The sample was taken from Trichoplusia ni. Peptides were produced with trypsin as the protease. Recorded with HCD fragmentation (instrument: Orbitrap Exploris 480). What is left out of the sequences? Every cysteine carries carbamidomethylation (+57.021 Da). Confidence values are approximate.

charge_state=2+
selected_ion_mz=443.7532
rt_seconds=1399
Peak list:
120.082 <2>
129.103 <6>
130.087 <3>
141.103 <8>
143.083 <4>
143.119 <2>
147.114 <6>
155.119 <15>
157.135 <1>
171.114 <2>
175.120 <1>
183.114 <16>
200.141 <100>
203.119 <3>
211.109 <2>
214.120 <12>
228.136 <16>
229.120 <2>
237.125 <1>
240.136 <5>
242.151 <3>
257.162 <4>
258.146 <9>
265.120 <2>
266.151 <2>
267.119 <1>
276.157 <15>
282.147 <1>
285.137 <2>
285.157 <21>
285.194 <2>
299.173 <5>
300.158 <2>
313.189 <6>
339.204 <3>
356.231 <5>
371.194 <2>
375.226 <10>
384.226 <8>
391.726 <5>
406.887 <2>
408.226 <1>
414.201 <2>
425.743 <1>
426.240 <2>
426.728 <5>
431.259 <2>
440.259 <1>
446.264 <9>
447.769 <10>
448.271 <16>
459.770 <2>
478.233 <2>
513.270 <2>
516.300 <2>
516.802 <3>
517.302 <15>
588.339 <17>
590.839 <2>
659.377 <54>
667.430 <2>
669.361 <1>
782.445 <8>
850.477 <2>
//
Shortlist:
  NLAAAAVEK (50%)
  NIAAAAVEK (50%)
Measured neutral mass: 885.492 Da
Peak assignments (first sequence):
129.103 → y_1-H2O
130.087 → y_1-NH3
143.083 → int. AA
143.119 → int. AV-CO
147.114 → y_1
171.114 → int. AV
200.141 → a_2
211.109 → b_2-NH3
214.120 → int. AAA
228.136 → b_2
229.120 → int. VE
242.151 → int. AAV
258.146 → y_2-H2O
276.157 → y_2
282.147 → b_3-NH3
285.157 → int. AAAA
299.173 → b_3
300.158 → int. AVE
313.189 → int. AAAV
371.194 → int. AAVE
375.226 → y_3
446.264 → y_4
517.302 → y_5
588.339 → y_6
659.377 → y_7